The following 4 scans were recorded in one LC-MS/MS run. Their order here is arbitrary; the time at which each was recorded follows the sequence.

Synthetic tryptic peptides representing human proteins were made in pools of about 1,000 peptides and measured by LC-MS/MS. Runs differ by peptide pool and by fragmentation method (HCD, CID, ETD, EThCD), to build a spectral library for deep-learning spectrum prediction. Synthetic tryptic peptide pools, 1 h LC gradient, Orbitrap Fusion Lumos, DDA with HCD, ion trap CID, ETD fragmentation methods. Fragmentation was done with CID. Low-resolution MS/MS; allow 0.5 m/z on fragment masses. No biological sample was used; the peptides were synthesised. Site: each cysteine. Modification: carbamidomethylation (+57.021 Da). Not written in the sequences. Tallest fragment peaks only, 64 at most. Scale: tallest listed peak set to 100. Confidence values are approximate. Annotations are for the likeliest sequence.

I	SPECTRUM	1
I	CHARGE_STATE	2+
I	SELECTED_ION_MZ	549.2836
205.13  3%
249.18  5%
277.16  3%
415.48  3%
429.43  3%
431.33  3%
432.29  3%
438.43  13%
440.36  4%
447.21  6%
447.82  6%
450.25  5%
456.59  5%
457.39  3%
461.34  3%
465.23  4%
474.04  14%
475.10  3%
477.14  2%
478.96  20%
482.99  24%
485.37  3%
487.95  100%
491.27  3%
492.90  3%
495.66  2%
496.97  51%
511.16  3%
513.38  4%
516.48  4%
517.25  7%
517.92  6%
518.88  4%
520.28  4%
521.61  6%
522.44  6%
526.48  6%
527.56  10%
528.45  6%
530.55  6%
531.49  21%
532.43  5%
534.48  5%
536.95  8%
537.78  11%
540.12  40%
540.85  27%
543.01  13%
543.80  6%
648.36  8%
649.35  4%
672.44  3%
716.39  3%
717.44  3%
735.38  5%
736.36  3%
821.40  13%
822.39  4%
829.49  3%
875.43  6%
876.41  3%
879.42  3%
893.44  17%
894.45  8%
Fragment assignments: 205.13 y2 +VS; 450.25 y5 +SGT; 821.40 y9; 277.16 b2 +YL; 520.28 b4 +SR; 648.36 b6 +GA; 735.38 b7 +S; 893.44 b9 +GT; 496.97 b10 2+ +V; 716.39 y8-H2O; 875.43 b9-H2O; 487.95 b10-H2O 2+; 249.18 a2; 540.12 parent-H2O 2+; 649.35 b6 iso1; 736.36 b7 iso1; 822.39 y9 iso1; 894.45 b9 iso1
Sequence: YLSRGASGTVS [0.99]
Retention time: 17.0 min

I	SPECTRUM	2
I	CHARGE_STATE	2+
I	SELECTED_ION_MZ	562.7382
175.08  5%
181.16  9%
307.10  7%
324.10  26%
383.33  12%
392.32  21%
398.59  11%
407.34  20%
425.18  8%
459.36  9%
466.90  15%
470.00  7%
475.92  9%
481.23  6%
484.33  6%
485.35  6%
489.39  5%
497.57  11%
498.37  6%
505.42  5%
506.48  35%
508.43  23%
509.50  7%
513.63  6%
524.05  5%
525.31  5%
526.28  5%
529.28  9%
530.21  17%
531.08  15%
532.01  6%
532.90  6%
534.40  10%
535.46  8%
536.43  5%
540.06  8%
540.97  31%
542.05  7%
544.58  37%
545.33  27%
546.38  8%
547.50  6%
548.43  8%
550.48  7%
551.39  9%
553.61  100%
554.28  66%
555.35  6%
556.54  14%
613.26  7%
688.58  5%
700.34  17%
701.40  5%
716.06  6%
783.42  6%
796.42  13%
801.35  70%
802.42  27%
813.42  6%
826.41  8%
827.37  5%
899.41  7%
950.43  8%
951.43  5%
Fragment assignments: 526.28 y5; 613.26 y6 +S; 700.34 y7 +S; 801.35 y8 +T; 481.23 y9 2+ +C; 324.10 b2 +YC; 425.18 b3 +T; 783.42 y8-H2O; 392.32 y8-H2O 2+; 407.34 b3-H2O; 484.33 a4; 553.61 parent-H2O 2+; 701.40 y7 iso1; 802.42 y8 iso1
Sequence: YCTSSEVAAH [0.99]
Retention time: 15.8 min

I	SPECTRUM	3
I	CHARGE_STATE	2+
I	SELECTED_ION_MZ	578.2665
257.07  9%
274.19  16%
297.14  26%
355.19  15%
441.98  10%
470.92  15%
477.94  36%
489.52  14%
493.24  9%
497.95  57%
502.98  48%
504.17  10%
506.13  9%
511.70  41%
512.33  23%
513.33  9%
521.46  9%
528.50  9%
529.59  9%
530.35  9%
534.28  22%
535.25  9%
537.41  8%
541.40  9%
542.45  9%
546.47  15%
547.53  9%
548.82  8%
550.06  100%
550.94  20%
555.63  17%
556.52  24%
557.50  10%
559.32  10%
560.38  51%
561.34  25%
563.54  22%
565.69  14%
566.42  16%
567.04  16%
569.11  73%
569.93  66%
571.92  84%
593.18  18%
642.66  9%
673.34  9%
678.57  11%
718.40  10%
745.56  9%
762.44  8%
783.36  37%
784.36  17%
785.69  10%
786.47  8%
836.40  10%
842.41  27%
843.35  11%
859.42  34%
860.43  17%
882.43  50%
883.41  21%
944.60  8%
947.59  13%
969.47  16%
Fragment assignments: 297.14 y2 +YD; 783.36 y6; 882.43 y7 +V; 969.47 y8 +S; 274.19 b2 +WS; 673.34 b6; 859.42 b7 +W; 511.70 b8 2+ +Y; 355.19 b3-H2O; 842.41 b7-NH3; 569.11 parent-H2O 2+; 784.36 y6 iso1; 843.35 b7-NH3 iso1; 860.43 b7 iso1; 883.41 y7 iso1
Sequence: WSVGRSWYD [0.99]
Retention time: 38.1 min

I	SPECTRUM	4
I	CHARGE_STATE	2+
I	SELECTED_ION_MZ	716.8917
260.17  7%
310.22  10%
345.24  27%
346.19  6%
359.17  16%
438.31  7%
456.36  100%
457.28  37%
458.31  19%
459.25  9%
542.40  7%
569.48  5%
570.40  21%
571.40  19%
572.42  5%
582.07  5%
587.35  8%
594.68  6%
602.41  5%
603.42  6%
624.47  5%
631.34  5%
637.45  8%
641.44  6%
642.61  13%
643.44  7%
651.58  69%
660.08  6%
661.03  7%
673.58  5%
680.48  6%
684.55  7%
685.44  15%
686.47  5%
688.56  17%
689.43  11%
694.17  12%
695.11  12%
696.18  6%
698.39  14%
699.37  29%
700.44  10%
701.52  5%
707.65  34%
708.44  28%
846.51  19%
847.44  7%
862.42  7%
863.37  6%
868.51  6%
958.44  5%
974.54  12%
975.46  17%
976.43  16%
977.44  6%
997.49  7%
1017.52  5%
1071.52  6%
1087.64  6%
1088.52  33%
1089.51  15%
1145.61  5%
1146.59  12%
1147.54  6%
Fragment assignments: 345.24 y3 +GRL; 458.31 y4 +L; 571.40 y5 +L; 699.37 y6 +Q; 846.51 y7 +F; 974.54 y8 +Q; 1087.64 y9 +L; 624.47 y10 2+ +C; 688.56 y12 2+ +GA; 587.35 b6; 862.42 b8 +FQ; 975.46 b9 +L; 1088.52 b10 +L; 1145.61 b11 +G; 651.58 b12 2+ +R; 958.44 b9-NH3; 1071.52 b10-NH3; 707.65 parent-H2O 2+; 572.42 y5 iso1; 700.44 y6 iso1; 847.44 y7 iso1; 1089.51 b10 iso1
Sequence: GGACLQFQLLGRL [0.99]
Retention time: 52.2 min